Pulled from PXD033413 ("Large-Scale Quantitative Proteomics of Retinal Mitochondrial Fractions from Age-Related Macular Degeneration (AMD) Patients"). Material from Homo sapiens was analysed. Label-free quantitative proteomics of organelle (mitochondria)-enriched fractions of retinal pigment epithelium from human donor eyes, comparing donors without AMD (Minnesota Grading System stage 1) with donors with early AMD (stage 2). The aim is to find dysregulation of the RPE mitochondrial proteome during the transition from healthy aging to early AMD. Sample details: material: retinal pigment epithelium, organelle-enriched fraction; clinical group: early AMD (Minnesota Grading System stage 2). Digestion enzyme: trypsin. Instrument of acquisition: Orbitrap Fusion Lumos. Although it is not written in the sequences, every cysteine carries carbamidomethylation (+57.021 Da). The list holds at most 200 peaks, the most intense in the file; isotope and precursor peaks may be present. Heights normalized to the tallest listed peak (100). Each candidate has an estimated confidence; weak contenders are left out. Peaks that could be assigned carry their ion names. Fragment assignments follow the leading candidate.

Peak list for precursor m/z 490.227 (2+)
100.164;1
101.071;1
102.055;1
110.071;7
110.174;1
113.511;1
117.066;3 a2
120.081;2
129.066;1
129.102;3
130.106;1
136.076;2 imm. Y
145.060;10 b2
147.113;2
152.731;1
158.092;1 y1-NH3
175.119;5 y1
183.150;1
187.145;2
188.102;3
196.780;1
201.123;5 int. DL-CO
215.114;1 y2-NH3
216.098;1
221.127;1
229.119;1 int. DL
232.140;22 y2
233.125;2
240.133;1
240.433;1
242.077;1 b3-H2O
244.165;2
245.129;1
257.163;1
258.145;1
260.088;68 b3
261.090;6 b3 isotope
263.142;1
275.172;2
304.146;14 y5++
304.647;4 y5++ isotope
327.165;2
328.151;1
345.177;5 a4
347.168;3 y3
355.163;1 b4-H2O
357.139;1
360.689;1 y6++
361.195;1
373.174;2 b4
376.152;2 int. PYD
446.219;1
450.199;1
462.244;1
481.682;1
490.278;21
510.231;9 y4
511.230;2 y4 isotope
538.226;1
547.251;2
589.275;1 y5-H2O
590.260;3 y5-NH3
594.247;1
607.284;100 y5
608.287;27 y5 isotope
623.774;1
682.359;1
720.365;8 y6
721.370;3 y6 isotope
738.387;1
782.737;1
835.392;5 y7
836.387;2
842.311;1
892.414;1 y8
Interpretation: SGDLPYDGR
Probability: 99%
Modified residues: none | Chemical formula: C41H62N12O16 | Share of listed intensity explained: 80% | Backbone bonds with an ion: 8 of 8 | Protein match: Lipolysis-stimulated lipoprotein receptor (LSR, Q86X29) | Residues whose order the peaks leave open: none